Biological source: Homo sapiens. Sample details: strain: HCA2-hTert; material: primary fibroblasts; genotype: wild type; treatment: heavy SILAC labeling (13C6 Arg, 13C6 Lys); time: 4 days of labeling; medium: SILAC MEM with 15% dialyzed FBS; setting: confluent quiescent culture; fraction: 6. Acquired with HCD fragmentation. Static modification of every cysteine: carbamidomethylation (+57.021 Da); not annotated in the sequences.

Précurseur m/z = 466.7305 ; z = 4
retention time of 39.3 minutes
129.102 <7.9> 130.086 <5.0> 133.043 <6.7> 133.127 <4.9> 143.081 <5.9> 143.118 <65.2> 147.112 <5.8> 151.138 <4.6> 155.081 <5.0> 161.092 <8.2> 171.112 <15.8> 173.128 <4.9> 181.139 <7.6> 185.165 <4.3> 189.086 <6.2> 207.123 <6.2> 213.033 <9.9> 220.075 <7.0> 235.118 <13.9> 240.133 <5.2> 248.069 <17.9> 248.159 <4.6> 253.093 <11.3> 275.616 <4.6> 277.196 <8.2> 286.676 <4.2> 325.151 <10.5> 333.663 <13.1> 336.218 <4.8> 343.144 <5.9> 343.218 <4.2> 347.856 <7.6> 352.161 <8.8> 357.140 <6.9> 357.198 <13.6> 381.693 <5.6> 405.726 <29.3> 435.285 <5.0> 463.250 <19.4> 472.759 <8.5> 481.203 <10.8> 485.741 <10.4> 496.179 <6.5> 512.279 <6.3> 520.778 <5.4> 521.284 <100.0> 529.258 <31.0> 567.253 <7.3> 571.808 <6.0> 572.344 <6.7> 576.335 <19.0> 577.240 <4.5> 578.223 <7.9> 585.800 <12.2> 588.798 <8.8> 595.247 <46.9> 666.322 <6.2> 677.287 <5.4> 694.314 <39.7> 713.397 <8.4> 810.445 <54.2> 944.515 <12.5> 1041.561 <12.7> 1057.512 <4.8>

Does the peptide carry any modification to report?
No reportable modification.

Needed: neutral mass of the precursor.
(m/z − 1.00728) × 4 = 1862.893 Da.

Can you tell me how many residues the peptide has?
It contains 17 residues.

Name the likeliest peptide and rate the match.
VDHENVISCPHLGASTK
Match confidence: almost certain, 99%

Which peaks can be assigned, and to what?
[(147.112, "y1"), (248.159, "y2"), (463.250, "y5"), (576.335, "y6"), (713.397, "y7"), (357.198, "y7 2+"), (810.445, "y8"), (405.726, "y8 2+"), (485.741, "y9 2+"), (1057.512, "y10"), (529.258, "y10 2+"), (585.800, "y11 2+"), (352.161, "b3"), (481.203, "b4"), (595.247, "b5"), (694.314, "b6"), (129.102, "y1-H2O"), (130.086, "y1-NH3"), (577.240, "b5-H2O"), (578.223, "b5-NH3"), (677.287, "b6-NH3"), (567.253, "b10-H2O 2+"), (666.322, "a6"), (143.118, "int. LG-CO"), (161.092, "int. ST-CO"), (171.112, "int. LG"), (189.086, "int. ST"), (207.123, "int. PH-CO"), (220.075, "int. SC-CO"), (235.118, "int. PH"), (248.069, "int. SC"), (253.093, "int. DH"), (496.179, "int. DHEN"), (133.043, "immonium C(cam)")]